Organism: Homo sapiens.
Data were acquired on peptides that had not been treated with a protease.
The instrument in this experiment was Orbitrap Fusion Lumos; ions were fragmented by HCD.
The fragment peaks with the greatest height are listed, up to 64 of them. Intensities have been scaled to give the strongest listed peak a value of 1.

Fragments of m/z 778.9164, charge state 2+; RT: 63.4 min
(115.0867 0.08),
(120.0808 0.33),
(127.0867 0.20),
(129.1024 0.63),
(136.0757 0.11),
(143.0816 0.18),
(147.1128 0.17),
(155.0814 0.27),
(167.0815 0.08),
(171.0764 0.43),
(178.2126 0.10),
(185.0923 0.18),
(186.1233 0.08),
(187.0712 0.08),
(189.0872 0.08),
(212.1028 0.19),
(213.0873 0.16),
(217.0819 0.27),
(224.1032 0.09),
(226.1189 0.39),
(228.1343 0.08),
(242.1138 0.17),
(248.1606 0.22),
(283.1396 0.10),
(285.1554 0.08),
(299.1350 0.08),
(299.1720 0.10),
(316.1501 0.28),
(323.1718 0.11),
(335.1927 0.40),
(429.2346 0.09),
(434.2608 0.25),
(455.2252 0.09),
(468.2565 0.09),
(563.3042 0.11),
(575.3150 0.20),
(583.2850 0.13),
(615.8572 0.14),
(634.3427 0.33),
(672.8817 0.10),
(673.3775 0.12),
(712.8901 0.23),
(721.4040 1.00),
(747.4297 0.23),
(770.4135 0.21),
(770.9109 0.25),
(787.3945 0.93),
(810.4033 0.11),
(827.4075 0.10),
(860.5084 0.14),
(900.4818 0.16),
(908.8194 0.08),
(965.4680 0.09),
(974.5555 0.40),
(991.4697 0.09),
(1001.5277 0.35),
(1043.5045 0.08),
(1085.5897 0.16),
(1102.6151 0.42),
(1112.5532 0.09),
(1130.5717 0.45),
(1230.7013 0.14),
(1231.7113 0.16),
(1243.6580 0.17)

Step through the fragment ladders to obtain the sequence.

The precursor at m/z 778.9164, charge 2+, has a neutral mass of 1555.818 Da.

Beginning at water plus a proton (19.018), read the y ions from the C-terminus:
y1 147.1128: +128.0950 = K
y2 248.1606: +101.0478 = T
y3 335.1927: +87.0321 = S
y4 434.2608: +99.0681 = V
y5 563.3042: +129.0434 = E
y6 634.3427: +71.0385 = A
y7 747.4297: +113.0870 = L/I
y8 860.5084: +113.0787 = L/I
y9 974.5555: +114.0471 = N
y10 1102.6151: +128.0596 = Q
y11 1230.7013: +128.0862 = K
End of the y ladder to MH+: 326.12 = tentatively Y + Y

b ions: N-terminus first, starting mass one proton (1.007):
b2 213.0873: +212.0800 = possibly D + P
b4 455.2252: +242.1379 = possibly E + L/I, or K + N
b5 583.2850: +128.0598 = Q
b7 810.4033: +227.1183 = possibly A + R, or L/I + N, or Q + V

Joining the ladders at b 213.0873 and y 1230.7013: 114.04 = N

So far the sequence reads (212.0800 Da)NKQNLLAEVSTK, with masses in place of the unread parts. Read L as L or I.

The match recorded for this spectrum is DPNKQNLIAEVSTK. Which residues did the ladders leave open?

The gap of 212.0800 is DP, calculated 212.080.
Total: 1555.821 Da calculated, 1555.818 Da from the precursor.

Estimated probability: 99%
Fragment ions:
y1	147.1128
y2	248.1606
y3	335.1927
y4	434.2608
y5	563.3042
y6	634.3427
y7	747.4297
y8	860.5084
y9	974.5555
y10	1102.6151
y11	1230.7013
y11(2+)	615.8572
y12(2+)	672.8817
y13(2+)	721.4040
b2	213.0873
b4	455.2252
b5	583.2850
b7	810.4033
y1-H2O	129.1024
y10-NH3	1085.5897
y13-NH3(2+)	712.8901
a2	185.0923
a3	299.1350
internal ST-H2O	171.0764
internal ST	189.0872
internal PN	212.1028
internal NL	228.1343
internal EVS	316.1501
internal PNKQ	468.2565
y12(2+) isotope	673.3775
y11 isotope	1231.7113